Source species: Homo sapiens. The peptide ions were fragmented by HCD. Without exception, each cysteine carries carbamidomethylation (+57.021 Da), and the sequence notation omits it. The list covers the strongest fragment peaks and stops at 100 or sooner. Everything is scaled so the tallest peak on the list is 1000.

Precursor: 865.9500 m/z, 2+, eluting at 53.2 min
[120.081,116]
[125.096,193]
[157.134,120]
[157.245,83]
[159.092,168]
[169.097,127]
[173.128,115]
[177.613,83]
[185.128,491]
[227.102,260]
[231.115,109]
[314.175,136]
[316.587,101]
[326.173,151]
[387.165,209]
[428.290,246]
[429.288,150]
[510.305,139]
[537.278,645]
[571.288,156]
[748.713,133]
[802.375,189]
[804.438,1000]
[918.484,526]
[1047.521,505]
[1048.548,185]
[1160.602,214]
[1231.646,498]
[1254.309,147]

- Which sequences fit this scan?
  1. LAEWAIENPAVFTNR - confident

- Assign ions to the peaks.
  537.278 (y4), 804.438 (y7), 918.484 (y8), 1047.521 (y9), 1160.602 (y10), 1231.646 (y11), 185.128 (b2), 314.175 (b3), 571.288 (b5), 157.134 (a2), 169.097 (internal-PA), 387.165 (internal-AEW), 120.081 (immonium F), 159.092 (immonium W)